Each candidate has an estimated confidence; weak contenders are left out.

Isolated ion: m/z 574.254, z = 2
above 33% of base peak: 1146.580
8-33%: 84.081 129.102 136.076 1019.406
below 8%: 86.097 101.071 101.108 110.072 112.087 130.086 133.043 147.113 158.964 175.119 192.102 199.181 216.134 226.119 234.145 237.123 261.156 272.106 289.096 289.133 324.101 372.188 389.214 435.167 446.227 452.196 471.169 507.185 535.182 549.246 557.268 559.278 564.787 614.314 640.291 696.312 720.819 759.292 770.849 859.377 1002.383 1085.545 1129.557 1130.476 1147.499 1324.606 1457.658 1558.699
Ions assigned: {"84.08": "K-NH3 immonium", "101.11": "a1", "129.10": "y1-H2O", "130.09": "y1-NH3", "136.08": "Y immonium", "147.11": "y1", "216.13": "a2", "226.12": "b2-H2O", "261.16": "y2", "1002.38": "y8-NH3", "1019.41": "y8"}
Potential peptides:
1. KDGYEFM(ox)NK: tentative

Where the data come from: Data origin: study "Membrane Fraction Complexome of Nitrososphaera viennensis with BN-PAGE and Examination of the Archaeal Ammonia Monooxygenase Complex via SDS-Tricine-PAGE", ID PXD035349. The sample is from Nitrososphaera viennensis EN76. Experimental condition: strain: EN76; material: membrane fraction; medium: freshwater medium with ammonium chloride and pyruvate; setting: continuous bioreactor culture; extract: n-dodecyl-beta-D-maltoside solubilised membrane proteins, gel bands. Enzyme: trypsin. What were the spectra measured on? Q Exactive HF. Where isotope peaks gave a fragment's charge, it was converted to its singly charged m/z.